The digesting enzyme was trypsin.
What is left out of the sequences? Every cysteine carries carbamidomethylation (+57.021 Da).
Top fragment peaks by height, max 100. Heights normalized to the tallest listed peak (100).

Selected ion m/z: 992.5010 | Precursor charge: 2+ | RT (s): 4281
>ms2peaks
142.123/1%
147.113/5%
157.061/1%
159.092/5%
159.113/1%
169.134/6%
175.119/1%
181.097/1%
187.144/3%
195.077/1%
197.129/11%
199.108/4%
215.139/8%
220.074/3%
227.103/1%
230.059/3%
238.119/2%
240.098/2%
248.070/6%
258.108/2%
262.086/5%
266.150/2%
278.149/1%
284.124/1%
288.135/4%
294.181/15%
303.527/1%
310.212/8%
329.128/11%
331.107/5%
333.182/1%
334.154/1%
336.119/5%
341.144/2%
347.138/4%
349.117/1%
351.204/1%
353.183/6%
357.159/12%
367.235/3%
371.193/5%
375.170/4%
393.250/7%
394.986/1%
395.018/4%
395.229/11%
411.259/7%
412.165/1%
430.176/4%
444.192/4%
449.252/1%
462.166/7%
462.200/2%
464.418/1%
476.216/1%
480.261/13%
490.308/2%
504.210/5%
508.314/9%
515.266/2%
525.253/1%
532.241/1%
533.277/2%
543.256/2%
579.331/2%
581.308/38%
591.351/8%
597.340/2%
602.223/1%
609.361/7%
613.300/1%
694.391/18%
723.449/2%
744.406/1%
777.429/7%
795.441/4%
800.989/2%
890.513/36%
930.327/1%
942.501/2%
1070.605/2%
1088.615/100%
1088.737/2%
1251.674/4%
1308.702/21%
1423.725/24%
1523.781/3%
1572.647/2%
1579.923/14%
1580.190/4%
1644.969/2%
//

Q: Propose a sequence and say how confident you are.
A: LTCSVDGYPTPVITWFK, probability 99%

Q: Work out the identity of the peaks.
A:
mz,ion
147.11,y1+
294.18,y2+
480.26,y3+
581.31,y4+
694.39,y5+
890.51,y7+
1088.62,y9+
1251.67,y10+
1308.70,y11+
1423.73,y12+
215.14,b2+
375.17,b3+
462.20,b4+
1070.61,y9-H2O+
197.13,b2-H2O+
357.16,b3-H2O+
444.19,b4-H2O+
543.26,b5-H2O+
187.14,a2+
181.10,internal PT-H2O
199.11,internal PT
220.07,internal CS-CO
230.06,internal CS-H2O
248.07,internal CS
262.09,internal TC
288.14,internal TW
310.21,internal PVI
329.13,internal CSV-H2O
331.11,internal TCS-H2O
334.15,internal WF
336.12,internal DGY
347.14,internal CSV
349.12,internal TCS
395.23,internal PTPV
411.26,internal TPVI
462.17,internal CSVD
508.31,internal PTPVI
597.34,internal PVITW
609.36,internal PTPVIT
744.41,internal PVITWF
159.09,imm W

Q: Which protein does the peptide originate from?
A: non-specific serine/threonine protein kinase (A0A5K4ELN3), residues 5890 to 5906; it is shared, with other genes numbering 1.

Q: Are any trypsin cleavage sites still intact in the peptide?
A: None.

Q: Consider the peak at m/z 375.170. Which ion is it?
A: The peak at m/z 375.170 belongs to b3+, i.e. the first 3 residues (LTC), charge 1+.